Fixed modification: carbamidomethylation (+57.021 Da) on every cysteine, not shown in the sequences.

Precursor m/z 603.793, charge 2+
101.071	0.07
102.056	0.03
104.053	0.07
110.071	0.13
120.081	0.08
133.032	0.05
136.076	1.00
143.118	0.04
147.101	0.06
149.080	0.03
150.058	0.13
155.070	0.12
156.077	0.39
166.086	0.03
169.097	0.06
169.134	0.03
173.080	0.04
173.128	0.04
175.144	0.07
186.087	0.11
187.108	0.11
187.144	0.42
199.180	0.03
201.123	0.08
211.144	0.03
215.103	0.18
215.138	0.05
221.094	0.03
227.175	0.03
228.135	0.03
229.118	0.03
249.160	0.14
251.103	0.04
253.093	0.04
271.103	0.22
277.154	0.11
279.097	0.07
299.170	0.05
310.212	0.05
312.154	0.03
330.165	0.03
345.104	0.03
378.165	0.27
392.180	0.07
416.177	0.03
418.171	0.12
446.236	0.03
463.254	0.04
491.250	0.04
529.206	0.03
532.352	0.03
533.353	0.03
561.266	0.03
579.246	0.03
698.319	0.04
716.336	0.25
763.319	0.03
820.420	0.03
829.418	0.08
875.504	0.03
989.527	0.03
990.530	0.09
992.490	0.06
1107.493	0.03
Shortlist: {"VDYLIGQFDH": 0.99}
Modified residues: none; Intensity explained: 66%; Neutral mass: 1205.571 Da; Order not fixed by the main ion series: V1-D2, I5-Q7
What each peak is: 101.07 [immonium Q], 110.07 [immonium H], 120.08 [immonium F], 136.08 [immonium Y], 156.08 [y1], 186.09 [int GQ], 187.11 [a2], 199.18 [int LI-CO], 215.10 [b2], 227.18 [int LI], 249.16 [int YL-CO], 251.10 [int DY-CO], 253.09 [y2-H2O], 271.10 [y2], 277.15 [int YL], 279.10 [int DY], 299.17 [int IGQ], 378.17 [b3], 392.18 [int DYL], 418.17 [y3], 446.24 [int IGQF], 463.25 [a4], 491.25 [b4], 529.21 [y4-NH3], 698.32 [y6-H2O], 716.34 [y6], 829.42 [y7], 992.49 [y8]

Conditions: Proteolysis: trypsin. Fragment spectra were generated by HCD and measured on Q Exactive HF.